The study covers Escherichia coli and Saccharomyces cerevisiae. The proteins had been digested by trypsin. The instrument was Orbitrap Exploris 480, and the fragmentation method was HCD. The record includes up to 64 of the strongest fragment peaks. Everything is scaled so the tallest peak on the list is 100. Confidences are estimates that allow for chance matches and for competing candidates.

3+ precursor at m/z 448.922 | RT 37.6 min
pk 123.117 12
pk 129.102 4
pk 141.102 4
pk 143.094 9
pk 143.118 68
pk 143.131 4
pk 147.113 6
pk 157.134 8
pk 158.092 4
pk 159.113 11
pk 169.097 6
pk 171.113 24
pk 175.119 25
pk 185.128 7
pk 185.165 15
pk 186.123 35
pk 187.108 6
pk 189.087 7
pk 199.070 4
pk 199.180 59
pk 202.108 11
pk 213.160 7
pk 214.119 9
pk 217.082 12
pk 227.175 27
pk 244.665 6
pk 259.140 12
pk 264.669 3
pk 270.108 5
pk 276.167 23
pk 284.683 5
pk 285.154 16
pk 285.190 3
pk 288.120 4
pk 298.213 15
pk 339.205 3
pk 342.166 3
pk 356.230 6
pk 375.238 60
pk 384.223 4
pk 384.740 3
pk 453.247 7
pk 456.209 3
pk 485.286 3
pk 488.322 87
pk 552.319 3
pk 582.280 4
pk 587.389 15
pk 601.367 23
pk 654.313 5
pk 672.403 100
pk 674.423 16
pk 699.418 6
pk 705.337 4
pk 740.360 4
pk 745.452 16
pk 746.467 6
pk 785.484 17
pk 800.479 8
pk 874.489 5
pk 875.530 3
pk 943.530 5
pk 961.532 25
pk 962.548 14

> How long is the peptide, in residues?
13 residues.

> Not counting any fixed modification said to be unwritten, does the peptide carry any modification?
No reportable modification.

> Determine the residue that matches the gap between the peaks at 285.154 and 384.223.
The peaks are 99.069 apart, matching valine (V) with residue mass 99.068.

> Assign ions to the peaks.
175.119 y1, 276.167 y2, 375.238 y3, 488.322 y4, 244.665 y4^2, 587.389 y5, 674.423 y6, 745.452 y7, 874.489 y8, 961.532 y9, 171.113 b2, 285.154 b3, 384.223 b4, 158.092 y1-NH3, 259.140 y2-NH3, 285.190 y5-H2O^2, 943.530 y9-H2O, 453.247 b5-H2O, 582.280 b6-H2O, 654.313 b7-NH3, 740.360 b8-H2O, 143.118 a2, 356.230 a4, 159.113 int. VS-CO, 169.097 int. VS-H2O, 185.165 int. VL-CO, 186.123 int. NV-CO, 187.108 int. VS, 189.087 int. SE-CO, 199.070 int. SE-H2O, 213.160 int. VL, 214.119 int. NV, 217.082 int. SE, 270.108 int. SEA-H2O, 288.120 int. SEA

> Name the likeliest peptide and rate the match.
GLNVSEASVLVTR
Probability: 99%